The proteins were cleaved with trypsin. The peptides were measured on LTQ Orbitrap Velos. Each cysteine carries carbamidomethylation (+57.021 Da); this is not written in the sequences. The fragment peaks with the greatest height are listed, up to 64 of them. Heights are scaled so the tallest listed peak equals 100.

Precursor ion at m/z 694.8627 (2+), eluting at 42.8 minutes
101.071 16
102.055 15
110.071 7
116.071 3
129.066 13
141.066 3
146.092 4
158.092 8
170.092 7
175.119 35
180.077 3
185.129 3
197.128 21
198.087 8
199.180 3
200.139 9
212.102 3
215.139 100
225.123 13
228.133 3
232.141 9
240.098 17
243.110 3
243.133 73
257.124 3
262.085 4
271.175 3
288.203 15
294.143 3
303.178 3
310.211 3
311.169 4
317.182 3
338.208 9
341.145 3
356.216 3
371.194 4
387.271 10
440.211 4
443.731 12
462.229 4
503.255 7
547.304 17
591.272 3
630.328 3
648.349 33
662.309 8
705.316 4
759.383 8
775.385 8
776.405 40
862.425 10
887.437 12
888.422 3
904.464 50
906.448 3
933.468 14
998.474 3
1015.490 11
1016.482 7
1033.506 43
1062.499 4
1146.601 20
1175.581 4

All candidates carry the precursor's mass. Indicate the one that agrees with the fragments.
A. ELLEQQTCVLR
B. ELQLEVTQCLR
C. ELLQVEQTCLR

It is A, ELLEQQTCVLR. Matched fragment ions of the b and y series: 11 for A, 6 for B and 6 for C.

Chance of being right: 0.99
Peak annotations:
101.071	imm. Q
102.055	a1
158.092	y1-NH3
175.119	y1
215.139	a2
225.123	b2-H2O
243.133	b2
257.124	internal QQ
262.085	internal TC
271.175	y2-NH3
288.203	y2
338.208	b3-H2O
356.216	b3
371.194	internal LEQ
387.271	y3
443.731	y7-H2O^2+
547.304	y4
648.349	y5
759.383	y6-NH3
776.405	y6
887.437	y7-NH3
904.464	y7
1015.490	y8-H2O
1016.482	y8-NH3
1033.506	y8
1146.601	y9
Looks chimeric with: QSLEASLAETEGR (2+), giving y2 232.141, y4 462.229, y5 591.272, y6 662.309, y8 862.425, y9 933.468, y10 1062.499, y11 1175.581